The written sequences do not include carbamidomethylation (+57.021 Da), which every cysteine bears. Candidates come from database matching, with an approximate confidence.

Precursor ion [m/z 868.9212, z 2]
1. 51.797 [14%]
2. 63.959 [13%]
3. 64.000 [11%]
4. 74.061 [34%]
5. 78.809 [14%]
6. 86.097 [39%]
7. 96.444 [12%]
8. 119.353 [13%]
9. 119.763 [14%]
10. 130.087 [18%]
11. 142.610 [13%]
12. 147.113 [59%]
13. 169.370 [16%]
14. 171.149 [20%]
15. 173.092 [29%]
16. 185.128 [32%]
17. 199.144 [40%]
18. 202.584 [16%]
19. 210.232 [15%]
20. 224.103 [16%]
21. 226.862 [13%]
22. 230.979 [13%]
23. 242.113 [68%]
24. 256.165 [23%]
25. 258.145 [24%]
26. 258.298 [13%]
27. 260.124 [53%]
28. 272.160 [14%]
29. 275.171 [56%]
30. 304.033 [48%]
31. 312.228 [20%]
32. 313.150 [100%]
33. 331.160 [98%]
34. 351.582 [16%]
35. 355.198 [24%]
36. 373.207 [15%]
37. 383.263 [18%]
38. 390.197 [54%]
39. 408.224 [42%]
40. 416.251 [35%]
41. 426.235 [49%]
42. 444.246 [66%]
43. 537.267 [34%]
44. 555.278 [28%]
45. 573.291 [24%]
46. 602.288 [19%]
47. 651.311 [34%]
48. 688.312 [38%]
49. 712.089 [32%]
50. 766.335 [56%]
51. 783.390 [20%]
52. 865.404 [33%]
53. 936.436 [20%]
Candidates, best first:
1) ASTALEDIAVDNFDQK [0.99]
Modified residues: none
Molecular formula: C74H117N19O29
Calculated mass: 1735.8265 Da
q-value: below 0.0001
Protein: Hsp60-like protein (CNAG_03891, J9VJ21)
Position in protein: 449-464
Taxon: Cryptococcus neoformans
Observed mass: 1735.828 Da
Annotated peaks:
mz,ion
313.150,b4-H2O
331.160,b4
242.113,b3-H2O
444.246,b5
147.113,y1
275.171,y2
766.335,y6
390.197,y3
260.124,b3
426.235,b5-H2O
86.097,Imm-L/I
688.312,b7
416.251,a5
537.267,y4
651.311,y5
74.061,Imm-T
865.404,y7
185.128,int AL
173.092,int TA
555.278,b6-H2O
573.291,b6
258.145,y2-NH3
936.436,y8
783.390,b8-H2O
130.087,y1-NH3
373.207,int STAL

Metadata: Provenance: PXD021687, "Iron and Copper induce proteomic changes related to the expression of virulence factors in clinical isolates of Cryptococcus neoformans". The sample was prepared from Cryptococcus neoformans VNI. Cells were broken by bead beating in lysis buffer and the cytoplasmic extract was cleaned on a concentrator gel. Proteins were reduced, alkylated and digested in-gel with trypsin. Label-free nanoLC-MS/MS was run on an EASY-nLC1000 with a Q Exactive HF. The sample: strain: clinical isolate 2807 (VNI); material: cytoplasmic protein extract of yeast cells; medium: minimal medium. Digestion protease: trypsin. Acquisition was done on Q Exactive HF.